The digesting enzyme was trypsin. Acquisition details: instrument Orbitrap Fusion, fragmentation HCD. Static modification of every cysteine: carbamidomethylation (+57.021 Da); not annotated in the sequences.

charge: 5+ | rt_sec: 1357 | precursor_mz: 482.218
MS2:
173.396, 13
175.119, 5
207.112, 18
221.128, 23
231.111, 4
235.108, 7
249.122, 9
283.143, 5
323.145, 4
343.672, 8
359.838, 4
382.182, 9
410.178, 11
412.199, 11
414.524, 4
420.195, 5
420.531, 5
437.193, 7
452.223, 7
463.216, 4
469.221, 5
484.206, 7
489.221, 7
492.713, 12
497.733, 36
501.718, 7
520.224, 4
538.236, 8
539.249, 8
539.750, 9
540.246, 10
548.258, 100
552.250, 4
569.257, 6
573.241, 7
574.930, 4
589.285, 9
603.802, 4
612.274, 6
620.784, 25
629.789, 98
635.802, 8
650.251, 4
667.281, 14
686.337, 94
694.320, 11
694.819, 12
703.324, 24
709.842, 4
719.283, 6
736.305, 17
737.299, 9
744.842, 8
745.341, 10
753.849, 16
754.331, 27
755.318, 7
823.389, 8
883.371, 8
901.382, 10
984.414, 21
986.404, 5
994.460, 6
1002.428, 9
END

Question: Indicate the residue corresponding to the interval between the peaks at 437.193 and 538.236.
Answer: Difference 101.043, in line with threonine (T) (residue mass 101.048).

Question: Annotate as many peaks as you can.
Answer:
548.258 → y9++
629.789 → y10++
686.337 → y5+
497.733 → y8++
620.784 → y10-H2O++
703.324 → y11++
221.128 → internal-FT-CO
984.414 → b9-H2O+
207.112 → internal-SF-CO
736.305 → b7-H2O+
753.849 → y12++
667.281 → b6+
492.713 → b9-H2O++
694.819 → y11-H2O++ isotope
412.199 → y6++
694.320 → y11-H2O++
410.178 → internal-TGNH
745.341 → y12-NH3++
901.382 → b8+
249.122 → internal-FT
539.750 → y9-NH3++
589.285 → y4+
1002.428 → b9+
343.672 → y5++
823.389 → y6+
744.842 → y12-H2O++
539.249 → y9-H2O++
538.236 → b5+
883.371 → b8-H2O+
452.223 → y3+
437.193 → b4+
501.718 → b9++
489.221 → y8-NH3++
235.108 → internal-SF
994.460 → y8+
469.221 → y7++
420.531 → y10+++ isotope
175.119 → y1+
420.195 → y10+++
323.145 → b3+
520.224 → b5-H2O+
231.111 → internal-FT-H2O
650.251 → b6-NH3+

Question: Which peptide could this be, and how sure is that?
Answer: NAHNTESFTFYTGNHPHNYR
Reliability: very high, 99%